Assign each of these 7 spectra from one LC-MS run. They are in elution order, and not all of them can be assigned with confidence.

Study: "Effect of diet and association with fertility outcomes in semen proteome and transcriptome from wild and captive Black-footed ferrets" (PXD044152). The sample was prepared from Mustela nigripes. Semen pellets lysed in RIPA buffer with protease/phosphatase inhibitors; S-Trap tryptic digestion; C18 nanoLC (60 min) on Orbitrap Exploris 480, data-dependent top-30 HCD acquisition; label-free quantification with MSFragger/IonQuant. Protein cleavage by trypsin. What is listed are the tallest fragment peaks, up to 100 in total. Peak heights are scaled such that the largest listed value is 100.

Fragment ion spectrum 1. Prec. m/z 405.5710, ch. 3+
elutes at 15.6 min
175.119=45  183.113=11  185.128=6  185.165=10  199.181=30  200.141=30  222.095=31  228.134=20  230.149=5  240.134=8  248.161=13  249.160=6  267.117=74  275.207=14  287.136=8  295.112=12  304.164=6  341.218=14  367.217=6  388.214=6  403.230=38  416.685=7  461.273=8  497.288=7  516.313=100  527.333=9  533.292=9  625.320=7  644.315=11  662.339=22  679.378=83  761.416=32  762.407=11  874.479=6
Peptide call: IINLVEEEKK (prob. 0.90)
Mods: none | Molecular formula: C54H95N13O18 | Backbone bonds with an ion: 5 of 9 | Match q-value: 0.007 | Protein: Thioredoxin domain-containing protein 3 (NME8, A0A8U0NWH6) | Order taken from the database: I1-N3
What each peak is: y6 761.416, a2 199.181, y5 662.339, b3 341.218, y2 275.207, y5-H2O 644.315, y4 533.292, y7 874.479

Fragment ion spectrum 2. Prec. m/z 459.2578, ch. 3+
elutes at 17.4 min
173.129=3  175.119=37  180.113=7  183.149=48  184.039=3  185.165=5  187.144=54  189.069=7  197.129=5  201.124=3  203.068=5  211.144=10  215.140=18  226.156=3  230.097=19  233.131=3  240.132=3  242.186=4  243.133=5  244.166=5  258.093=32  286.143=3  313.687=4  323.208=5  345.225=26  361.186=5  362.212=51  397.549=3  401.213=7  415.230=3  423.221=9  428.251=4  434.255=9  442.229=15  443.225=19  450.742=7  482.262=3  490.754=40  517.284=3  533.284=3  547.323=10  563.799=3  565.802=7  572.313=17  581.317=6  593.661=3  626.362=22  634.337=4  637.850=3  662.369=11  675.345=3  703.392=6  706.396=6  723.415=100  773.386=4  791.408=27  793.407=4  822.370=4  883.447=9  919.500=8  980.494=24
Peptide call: TLELKEDIMKR (prob. 0.90)
Mods: none | Molecular formula: C59H106N16O19S | Backbone bonds with an ion: 7 of 10 | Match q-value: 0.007 | Protein: Lipocalin/cytosolic fatty-acid binding domain-containing protein (M3YIF5) | Order taken from the database: E3-L4, D7-I8, M9-K10
What each peak is: a2 187.144, y1 175.119, y6 791.408, b2 215.140, y9-H2O(2+) 572.313, y5 662.369, y3 434.255, y7 919.500, y9(2+) 581.317, b2-H2O 197.129, y6-H2O 773.386, y10(2+) 637.850
Probably mixed in: GMPLPC[+57.0215]PPKPER, 3+, precursor 460.24. Ions: b2 189.069, y3 401.213, y5 626.362, y6 723.415, y7 883.447, y8 980.494

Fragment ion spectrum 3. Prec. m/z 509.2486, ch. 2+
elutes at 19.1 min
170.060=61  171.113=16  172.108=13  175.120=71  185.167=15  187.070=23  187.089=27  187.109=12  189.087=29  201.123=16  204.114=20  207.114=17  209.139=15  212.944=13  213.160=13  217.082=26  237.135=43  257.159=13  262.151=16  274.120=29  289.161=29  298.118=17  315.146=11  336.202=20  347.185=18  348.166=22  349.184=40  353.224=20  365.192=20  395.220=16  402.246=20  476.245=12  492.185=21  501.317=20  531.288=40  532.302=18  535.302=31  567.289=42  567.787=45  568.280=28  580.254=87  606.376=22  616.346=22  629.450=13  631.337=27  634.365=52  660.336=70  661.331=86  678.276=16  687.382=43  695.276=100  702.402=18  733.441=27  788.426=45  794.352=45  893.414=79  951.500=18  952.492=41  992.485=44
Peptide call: none found
A peptide near this m/z would explain some peaks: GLQVHVVVDAC[+57.0215]SSR, 3+, precursor 509.60. Ions: b2 171.113, y1 175.120, y2 262.151, y3 349.184, b5 535.302, y5 580.254, b6 634.365, y6 695.276, y8 893.414, y9 992.485

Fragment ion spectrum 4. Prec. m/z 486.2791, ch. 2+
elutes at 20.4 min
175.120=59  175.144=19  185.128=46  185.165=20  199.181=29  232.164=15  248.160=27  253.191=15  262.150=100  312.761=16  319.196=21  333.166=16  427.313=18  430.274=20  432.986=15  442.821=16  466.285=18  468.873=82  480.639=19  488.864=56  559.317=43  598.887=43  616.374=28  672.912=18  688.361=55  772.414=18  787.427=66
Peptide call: ALVEEALAR (prob. 0.95)
Mods: none | Molecular formula: C42H74N12O14 | Backbone bonds with an ion: 5 of 8 | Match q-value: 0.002 | Order taken from the database: A1-L2, A6-A8
What each peak is: y7 787.427, y1 175.120, y6 688.361, b2 185.128, y5 559.317, y4 430.274

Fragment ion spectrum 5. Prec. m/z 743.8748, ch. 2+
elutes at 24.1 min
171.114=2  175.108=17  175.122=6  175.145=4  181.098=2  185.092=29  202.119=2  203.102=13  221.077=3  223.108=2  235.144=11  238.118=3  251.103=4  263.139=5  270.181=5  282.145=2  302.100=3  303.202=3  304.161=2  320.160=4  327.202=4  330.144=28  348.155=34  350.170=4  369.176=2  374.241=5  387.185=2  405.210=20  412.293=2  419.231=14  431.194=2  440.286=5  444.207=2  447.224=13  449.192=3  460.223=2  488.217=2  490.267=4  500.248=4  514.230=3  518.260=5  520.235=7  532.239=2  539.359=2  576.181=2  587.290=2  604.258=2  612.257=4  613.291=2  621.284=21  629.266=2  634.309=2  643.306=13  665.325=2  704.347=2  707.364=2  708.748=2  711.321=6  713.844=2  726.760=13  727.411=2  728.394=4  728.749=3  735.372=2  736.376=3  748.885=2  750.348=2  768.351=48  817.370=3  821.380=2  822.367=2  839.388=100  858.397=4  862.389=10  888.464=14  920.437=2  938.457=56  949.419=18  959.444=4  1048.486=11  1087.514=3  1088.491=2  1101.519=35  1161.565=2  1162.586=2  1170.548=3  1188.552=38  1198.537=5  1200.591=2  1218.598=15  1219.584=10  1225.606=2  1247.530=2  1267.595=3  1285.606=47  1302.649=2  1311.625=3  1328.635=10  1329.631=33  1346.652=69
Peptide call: unknown

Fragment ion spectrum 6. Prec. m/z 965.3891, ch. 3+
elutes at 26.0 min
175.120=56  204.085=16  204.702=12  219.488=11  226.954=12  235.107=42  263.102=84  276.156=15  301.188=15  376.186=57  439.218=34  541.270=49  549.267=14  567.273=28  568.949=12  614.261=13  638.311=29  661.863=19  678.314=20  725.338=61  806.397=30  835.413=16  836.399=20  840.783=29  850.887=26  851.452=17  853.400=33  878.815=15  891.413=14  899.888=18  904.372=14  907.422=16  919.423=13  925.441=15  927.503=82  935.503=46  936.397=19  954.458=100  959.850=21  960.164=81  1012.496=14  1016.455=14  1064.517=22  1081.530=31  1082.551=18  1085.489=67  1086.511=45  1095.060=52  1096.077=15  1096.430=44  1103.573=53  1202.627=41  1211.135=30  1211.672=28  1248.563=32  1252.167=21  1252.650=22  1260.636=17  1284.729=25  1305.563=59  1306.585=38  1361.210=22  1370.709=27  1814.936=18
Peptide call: GKDTFEEEC[+57.0215]PGS[+79.9663]ATGYMTQSAQYEK (prob. 0.95)
Mods: carbamidomethylation on C9 and phosphorylation on S12 | Molecular formula: C118H177N30O49PS2 | Backbone bonds with an ion: 14 of 24 | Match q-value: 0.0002 | Protein: A-kinase anchor protein 4 (AKAP4, A0A8U0MUB6) | Order taken from the database: G1-F5, P10-T14, E24-K25
What each peak is: y8 954.458, y9 1085.489, y6 725.338, y11 1305.563, b9 1096.430, y3 439.218, y7 853.400, y10 1248.563, y5 638.311, y4 567.273, y16-H3PO4(2+) 850.887, b6 678.314, b8 936.397, y16(2+) 899.888, y2 276.156, b5 549.267

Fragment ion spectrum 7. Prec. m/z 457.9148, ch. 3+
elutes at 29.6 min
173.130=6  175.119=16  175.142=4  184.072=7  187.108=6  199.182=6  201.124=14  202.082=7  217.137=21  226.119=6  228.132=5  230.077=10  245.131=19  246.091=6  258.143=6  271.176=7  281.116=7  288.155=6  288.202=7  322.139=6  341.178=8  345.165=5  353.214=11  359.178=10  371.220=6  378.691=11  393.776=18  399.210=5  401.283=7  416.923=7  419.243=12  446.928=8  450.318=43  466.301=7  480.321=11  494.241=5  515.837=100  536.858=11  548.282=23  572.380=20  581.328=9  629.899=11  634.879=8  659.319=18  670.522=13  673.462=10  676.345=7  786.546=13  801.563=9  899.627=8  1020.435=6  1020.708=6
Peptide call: EKLLDPQEMLR (prob. 0.98)
Mods: none | Molecular formula: C59H102N16O19S | Backbone bonds with an ion: 6 of 10 | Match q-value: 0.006 | Order taken from the database: E1-K2, L3-P6
What each peak is: y4 548.282, y5-NH3 659.319, y1 175.119, y3 419.243, y6-NH3(2+) 378.691, b3-H2O 353.214, b5-H2O 581.328, y2-NH3 271.176, b4-H2O 466.301, y2 288.202, y5 676.345, b2 258.143